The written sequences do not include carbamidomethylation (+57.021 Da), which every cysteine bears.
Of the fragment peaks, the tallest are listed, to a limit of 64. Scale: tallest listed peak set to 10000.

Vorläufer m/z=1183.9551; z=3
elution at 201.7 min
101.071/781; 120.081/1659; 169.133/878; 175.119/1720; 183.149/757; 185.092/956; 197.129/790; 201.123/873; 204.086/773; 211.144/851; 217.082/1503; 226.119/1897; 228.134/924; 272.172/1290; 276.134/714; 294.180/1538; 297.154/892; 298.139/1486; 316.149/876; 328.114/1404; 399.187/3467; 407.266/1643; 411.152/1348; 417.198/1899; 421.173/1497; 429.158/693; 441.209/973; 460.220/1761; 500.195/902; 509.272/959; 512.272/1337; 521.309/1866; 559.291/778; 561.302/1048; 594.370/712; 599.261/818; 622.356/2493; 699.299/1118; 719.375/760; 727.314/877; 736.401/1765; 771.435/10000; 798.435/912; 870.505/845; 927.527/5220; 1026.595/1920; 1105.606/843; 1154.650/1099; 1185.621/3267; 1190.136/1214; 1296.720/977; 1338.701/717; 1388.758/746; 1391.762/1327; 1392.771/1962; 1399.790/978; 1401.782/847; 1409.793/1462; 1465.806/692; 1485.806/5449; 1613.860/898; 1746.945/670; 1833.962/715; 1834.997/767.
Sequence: SGAPPVINPLGTSFPDDTAVQPSFQVGVPLSTTPR 0.90
PTMs: none
Explained intensity: 64%
Bonds covered: 15 of 34
Protein: Post-GPI attachment to proteins factor 6 (PGAP6, Q9HCN3)
Measured neutral mass: 3548.843 Da
Assigned peaks: immonium Q 101.071, immonium F 120.081, int(PV-28) 169.133, y1 175.119, int(PL-28) 183.149, int(PS) 185.092, int(PV) 197.129, int(LS) 201.123, int(PL) 211.144, int(DT) 217.082, int(QP) 226.119, int(IN) 228.134, y2 272.172, int(FQ) 276.134, int(PPV) 294.180, int(PDD) 328.114, int(PPVI) 407.266, int(QPSF) 460.220, int(PDDTA) 500.195, b6 509.272, int(PPVIN) 521.309, int(PSFQV) 559.291, y5 561.302, b7 622.356, b8-17 719.375, b8 736.401, y7 771.435, y15-18^2+ 798.435, y8 870.505, y9 927.527, y10 1026.595, y11 1154.650, b14 1338.701, y13 1388.758, y14 1485.806, y15 1613.860

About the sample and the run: Origin (species): Homo sapiens. Deep proteomic profiling of 40 formalin-fixed paraffin-embedded breast tumours of three subtypes (oestrogen/progesterone receptor positive, Her2 positive and triple negative) to find subtype-specific protein networks and a predictive protein signature. Each tumour was spiked with a heavy-labelled super-SILAC mix of breast cell lines and fractionated into about six peptide fractions. The super-SILAC mix was also run alone. Recorded for this sample: material: breast tumour tissue (FFPE) spiked with super-SILAC mix. Digest: trypsin. Fragmented by HCD.